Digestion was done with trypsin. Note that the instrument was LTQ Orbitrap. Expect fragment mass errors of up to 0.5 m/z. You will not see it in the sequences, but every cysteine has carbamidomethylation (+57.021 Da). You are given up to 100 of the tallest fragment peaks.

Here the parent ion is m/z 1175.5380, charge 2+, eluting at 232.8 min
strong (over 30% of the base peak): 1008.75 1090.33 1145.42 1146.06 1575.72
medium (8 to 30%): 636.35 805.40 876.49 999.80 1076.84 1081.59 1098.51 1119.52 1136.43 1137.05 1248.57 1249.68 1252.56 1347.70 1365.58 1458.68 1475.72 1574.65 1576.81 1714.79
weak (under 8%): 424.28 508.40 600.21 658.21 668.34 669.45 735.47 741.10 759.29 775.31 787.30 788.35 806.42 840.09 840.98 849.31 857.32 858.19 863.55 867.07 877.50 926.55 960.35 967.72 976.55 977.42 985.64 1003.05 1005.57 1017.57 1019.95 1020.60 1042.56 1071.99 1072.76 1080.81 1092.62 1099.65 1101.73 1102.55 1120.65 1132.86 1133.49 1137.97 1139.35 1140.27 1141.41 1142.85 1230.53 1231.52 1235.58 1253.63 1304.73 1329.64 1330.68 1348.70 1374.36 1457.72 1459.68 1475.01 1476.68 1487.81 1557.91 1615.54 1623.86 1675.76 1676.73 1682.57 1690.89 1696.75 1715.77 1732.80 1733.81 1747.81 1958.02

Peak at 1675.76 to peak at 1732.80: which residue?
Here the gap is 57.04, a match for glycine (G) with its residue mass of 57.02.

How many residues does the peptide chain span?
The peptide is 19 residues long.

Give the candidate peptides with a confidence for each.
(carb)-QYPWGTVQVENEAHCDFVK [90%]

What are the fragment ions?
y17^2 (1008.75), y18^2 (1090.33), y10 (1248.57), y12-NH3 (1458.68), y9 (1119.52), y7 (876.49), y11 (1347.70), y12 (1475.72), y15-H2O (1714.79), y6 (805.40), y13 (1574.65), y10 isotope (1249.68), y15 (1732.80), y5 (668.34), y11 isotope (1348.70), y12 isotope (1476.68), y15^2 (867.07), y15 isotope (1733.81), y7 isotope (877.50), y6-NH3 (788.35), y8 (1005.57), y9 isotope (1120.65), y10-H2O (1230.53), y14 (1675.76), y11-NH3 (1330.68), b6-NH3 (759.29), y12-NH3 isotope (1459.68), b4-H2O (600.21), y11-H2O (1329.64), y14 isotope (1676.73), b5-NH3 (658.21), y5 isotope (669.45), y4 (508.40), y6 isotope (806.42)

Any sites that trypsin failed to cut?
Missed cleavages: none.

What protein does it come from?
Septin-6 (SEPTIN6, Q14141), residues 255 to 273.